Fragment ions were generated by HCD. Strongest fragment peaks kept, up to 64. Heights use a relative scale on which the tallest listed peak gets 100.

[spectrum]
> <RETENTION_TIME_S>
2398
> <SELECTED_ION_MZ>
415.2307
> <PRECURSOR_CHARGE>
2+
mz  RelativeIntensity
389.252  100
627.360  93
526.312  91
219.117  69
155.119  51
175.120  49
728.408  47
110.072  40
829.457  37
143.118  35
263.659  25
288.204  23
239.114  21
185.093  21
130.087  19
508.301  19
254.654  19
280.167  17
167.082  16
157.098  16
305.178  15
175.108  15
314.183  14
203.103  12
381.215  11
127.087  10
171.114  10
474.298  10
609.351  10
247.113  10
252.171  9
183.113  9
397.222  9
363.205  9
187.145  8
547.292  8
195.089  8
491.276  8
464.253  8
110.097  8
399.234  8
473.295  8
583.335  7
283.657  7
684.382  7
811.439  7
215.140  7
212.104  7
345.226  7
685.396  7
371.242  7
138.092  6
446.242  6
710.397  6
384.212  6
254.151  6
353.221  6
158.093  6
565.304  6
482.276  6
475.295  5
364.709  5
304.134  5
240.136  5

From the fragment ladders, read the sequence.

The 2+ precursor at m/z 415.2307 corresponds to a neutral mass of 828.447 Da.

Starting from water plus a proton (19.018), the y series reads from the C-terminus:
y1 175.120: +156.102 = R
y2 288.204: +113.084 = L/I
y3 389.252: +101.048 = T
y4 526.312: +137.060 = H
y5 627.360: +101.048 = T
y6 728.408: +101.048 = T
The gap from the last y ion to the whole peptide (MH+) is 101.05, which corresponds to T

Result: TTTHTLR, 828.445 Da (calculated). The steps do not tell L from I, so the letters chosen there are not shown by the ladders.

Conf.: confident
Peak assignments: 175.12 = y1, 288.20 = y2, 389.25 = y3, 526.31 = y4, 263.66 = y4(2+), 627.36 = y5, 314.18 = y5(2+), 728.41 = y6, 364.71 = y6(2+), 203.10 = b2, 158.09 = y1-17, 371.24 = y3-18, 508.30 = y4-18, 254.65 = y4-18(2+), 609.35 = y5-18, 305.18 = y5-18(2+), 710.40 = y6-18, 185.09 = b2-18, 212.10 = b4-18(2+), 175.11 = a2, 829.46 = precursor, 187.15 = internal TL-28, 215.14 = internal TL, 239.11 = internal TH, 110.07 = immonium H